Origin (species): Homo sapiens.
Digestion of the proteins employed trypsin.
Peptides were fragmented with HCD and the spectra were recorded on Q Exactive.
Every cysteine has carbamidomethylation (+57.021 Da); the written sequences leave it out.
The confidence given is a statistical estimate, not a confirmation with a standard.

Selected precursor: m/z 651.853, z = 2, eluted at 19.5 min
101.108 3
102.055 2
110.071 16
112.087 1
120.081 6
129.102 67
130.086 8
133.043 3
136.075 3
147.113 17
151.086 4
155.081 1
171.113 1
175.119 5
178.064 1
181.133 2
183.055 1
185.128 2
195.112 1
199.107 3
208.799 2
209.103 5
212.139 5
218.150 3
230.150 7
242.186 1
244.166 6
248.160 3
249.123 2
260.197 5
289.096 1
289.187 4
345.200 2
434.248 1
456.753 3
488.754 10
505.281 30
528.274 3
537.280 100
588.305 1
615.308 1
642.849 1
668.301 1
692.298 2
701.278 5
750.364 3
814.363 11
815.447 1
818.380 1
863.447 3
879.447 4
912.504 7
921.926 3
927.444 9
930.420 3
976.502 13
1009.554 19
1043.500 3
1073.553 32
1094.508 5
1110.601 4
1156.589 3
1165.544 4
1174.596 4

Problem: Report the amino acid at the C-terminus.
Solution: Lysine, i.e. K.

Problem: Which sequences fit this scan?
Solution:
#1 KTPPTM[Oxidation]EEILK: 99%

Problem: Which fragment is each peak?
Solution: 537.28 [y9++]; 129.10 [y1-H2O]; 1073.55 [y9]; 505.28 [y9-CH4SO++]; 1009.55 [y9-CH4SO]; 147.11 [y1]; 976.50 [y8]; 488.75 [y8++]; 130.09 [y1-NH3]; 912.50 [y8-CH4SO]; 230.15 [b2]; 260.20 [y2]; 212.14 [b2-H2O]; 701.28 [int PPTM[Oxidation]EE]; 1174.60 [y10]; 879.45 [y7]; 1110.60 [y10-CH4SO]; 1156.59 [b10]; 930.42 [b8]; 528.27 [y9-H2O++]; 199.11 [int TP]; 1043.50 [b9]; 456.75 [y8-CH4SO++]; 101.11 [a1]; 102.06 [immonium E]; 195.11 [int PP]; 815.45 [y7-CH4SO]; 642.85 [parent-H2O++]; 171.11 [int TP-CO]; 242.19 [y2-H2O]

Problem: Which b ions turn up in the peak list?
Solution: b2, b8, b9 and b10.

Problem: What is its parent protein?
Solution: NADH dehydrogenase [ubiquinone] 1 alpha subcomplex assembly factor 2 (NDUFAF2, Q8N183), residues 80 to 90.

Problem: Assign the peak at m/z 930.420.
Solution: The ion at m/z 930.420 is b8, corresponding to the first 8 residues (KTPPTMEE), charge 1+.